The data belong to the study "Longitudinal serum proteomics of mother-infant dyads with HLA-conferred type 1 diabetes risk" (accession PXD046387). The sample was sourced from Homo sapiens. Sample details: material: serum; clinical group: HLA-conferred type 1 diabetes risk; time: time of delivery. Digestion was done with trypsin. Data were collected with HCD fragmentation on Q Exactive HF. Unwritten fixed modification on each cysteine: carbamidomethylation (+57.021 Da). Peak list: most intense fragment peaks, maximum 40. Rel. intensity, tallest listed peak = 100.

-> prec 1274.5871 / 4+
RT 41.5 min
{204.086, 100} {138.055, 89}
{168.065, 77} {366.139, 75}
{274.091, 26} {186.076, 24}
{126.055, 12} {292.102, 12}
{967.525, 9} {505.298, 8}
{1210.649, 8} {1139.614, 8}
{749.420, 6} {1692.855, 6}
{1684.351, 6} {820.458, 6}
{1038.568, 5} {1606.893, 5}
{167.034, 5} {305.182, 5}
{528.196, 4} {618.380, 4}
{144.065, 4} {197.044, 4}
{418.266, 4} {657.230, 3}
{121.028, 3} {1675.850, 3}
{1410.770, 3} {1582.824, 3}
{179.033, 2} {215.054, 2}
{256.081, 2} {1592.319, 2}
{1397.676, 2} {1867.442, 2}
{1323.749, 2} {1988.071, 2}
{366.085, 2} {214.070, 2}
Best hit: not identified